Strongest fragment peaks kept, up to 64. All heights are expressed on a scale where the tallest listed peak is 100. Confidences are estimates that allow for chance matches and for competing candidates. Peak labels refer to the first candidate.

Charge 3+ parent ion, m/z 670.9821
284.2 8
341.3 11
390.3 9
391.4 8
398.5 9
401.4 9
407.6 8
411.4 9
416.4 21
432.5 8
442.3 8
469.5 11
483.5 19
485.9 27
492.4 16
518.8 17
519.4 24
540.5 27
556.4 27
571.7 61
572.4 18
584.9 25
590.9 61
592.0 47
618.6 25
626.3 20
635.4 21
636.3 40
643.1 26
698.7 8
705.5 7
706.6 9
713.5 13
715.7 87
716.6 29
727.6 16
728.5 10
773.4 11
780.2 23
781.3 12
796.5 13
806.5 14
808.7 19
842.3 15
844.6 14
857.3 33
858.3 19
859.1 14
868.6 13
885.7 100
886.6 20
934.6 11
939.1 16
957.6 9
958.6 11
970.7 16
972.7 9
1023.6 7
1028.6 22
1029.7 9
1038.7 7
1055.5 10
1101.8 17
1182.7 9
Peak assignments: 432.5: y4, 519.4: y5 +S, 713.5: y6 +H[Carbamidomethyl], 407.6: y7(2+) +T, 970.7: y9 +GV, 485.9: y9(2+), 1182.7: y11 +PD, 715.7: y13(2+) +SC[Carbamidomethyl], 780.2: y14(2+) +E, 808.7: y15(2+) +G, 857.3: y16(2+) +P, 571.7: y16(3+), 885.7: y17(2+) +G, 590.9: y17(3+), 1023.6: b10-H2O
Candidate peptides:
- QIGPGESC[Carbamidomethyl]PDGVTH[Carbamidomethyl]SISGR (strong, 90%)
Elemental formula: C81H131N27O31S
Precursor error: +1.0 ppm
Share of listed intensity explained: 39%
Organism: Homo sapiens
Observed mass: 2009.924 Da

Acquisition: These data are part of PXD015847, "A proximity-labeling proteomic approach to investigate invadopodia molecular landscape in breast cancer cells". Biological source: Homo sapiens. The proteins underwent trypsin digestion. Which instrument? LTQ Orbitrap Velos. Fragments were measured at unit resolution, so match them within 0.5 m/z.